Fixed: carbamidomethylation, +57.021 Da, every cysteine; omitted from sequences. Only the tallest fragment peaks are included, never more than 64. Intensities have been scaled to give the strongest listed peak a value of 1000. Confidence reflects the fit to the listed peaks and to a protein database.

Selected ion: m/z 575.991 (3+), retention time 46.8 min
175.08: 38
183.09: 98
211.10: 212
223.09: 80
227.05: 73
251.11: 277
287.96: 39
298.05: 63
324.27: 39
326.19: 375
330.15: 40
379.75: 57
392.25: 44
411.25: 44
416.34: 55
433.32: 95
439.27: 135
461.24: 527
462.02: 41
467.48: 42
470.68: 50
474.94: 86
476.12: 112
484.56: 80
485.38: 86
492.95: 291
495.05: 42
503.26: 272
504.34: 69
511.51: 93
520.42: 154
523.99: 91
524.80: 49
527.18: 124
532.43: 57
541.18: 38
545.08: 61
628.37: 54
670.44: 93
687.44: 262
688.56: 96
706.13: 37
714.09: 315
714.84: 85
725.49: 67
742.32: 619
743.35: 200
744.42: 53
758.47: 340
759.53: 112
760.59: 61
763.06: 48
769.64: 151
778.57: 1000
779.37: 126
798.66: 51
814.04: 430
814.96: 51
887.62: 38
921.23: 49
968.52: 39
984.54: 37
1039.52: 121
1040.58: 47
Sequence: RQLETNPEAIASIKR - secure
Mods: none; Formula: C73H128N24O24; Bond coverage: 10 of 14; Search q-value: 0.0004; Measured neutral mass: 1724.951 Da
Peak labels: y1 (175.08), y3 (416.34), y4 (503.26), y6 (687.44), y7 (758.47), y7++ (379.75), y8 (887.62), y9 (984.54), y9++ (492.95), y14+++ (523.99), b4 (527.18), b5 (628.37), b6 (742.32), b8 (968.52), b9 (1039.52), b9++ (520.42), y6-NH3 (670.44), y4 13C (504.34), y6 13C (688.56), b6 13C (743.35), y7 13C (759.53), b9 13C (1040.58)

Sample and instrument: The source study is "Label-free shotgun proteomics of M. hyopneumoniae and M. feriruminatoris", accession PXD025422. Species listed for the study: Mesomycoplasma hyopneumoniae 232 and Mycoplasma feriruminatoris. Experimental condition: strain: 232; material: cells; medium: Hayflick medium without glucose with 0.5% sodium pyruvate; time: 48 h growth. Proteolysis: trypsin. Setup: LTQ Orbitrap Velos, CID. MS2 resolution: low (0.5 m/z tolerance).